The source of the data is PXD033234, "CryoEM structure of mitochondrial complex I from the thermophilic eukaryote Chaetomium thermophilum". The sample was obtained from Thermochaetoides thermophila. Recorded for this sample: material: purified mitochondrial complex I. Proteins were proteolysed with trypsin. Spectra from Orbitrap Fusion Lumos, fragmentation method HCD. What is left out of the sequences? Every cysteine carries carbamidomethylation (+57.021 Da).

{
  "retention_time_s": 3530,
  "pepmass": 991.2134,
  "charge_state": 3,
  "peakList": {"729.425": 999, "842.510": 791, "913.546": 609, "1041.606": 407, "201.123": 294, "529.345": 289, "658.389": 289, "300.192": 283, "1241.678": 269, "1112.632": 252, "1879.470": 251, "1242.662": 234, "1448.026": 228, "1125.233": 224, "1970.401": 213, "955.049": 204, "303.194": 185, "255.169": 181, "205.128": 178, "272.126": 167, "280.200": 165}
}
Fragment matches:
529.345,y4
658.389,y5 +E
729.425,y6 +A
842.510,y7 +I
913.546,y8 +A
1041.606,y9 +Q
1112.632,y10 +A
1241.678,y11 +E
201.123,b2 +SI
300.192,b3 +V
272.126,int AEA
Candidates, best first:
1) SIVLNFAGVGKDLPTFAEAQAIAEQIIR 90%
Modified residues: none | Theoretical neutral mass: 2970.6179 Da | Explained intensity: 69% | Species: Chaetomium thermophilum | Stretches of unproven order: S1-I2, L4-A17, Q25-R28